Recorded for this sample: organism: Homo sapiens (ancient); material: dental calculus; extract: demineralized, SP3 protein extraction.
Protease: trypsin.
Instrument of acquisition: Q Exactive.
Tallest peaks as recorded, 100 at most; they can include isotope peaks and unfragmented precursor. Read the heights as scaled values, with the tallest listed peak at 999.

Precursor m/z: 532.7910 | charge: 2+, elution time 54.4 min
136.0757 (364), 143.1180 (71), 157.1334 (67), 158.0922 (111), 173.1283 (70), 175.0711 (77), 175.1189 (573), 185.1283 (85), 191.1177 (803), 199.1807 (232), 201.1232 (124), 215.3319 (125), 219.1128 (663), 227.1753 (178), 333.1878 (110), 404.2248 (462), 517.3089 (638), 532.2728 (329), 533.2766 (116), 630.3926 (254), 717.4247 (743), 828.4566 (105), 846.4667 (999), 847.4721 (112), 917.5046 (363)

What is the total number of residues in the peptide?
10 residues in total.

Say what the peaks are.
157.1334 int. LA-CO; 158.0922 y(1)-NH3+; 173.1283 int. SL-CO; 175.1189 y(1)+; 185.1283 int. LA; 191.1177 a(2)+; 199.1807 int. LL-CO; 201.1232 int. SL; 219.1128 b(2)+; 227.1753 int. LL; 333.1878 y(3)+; 404.2248 y(4)+; 517.3089 y(5)+; 630.3926 y(6)+; 717.4247 y(7)+; 828.4566 y(8)-H2O+; 846.4667 y(8)+; 847.4721 y(8)+ 13C; 917.5046 y(9)+

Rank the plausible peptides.
FAESLLASAR (almost certain, 99%)

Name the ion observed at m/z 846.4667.
What appears at m/z 846.4667 is y(8)+, namely the last 8 residues (ESLLASAR), charge 1+.

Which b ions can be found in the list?
b2.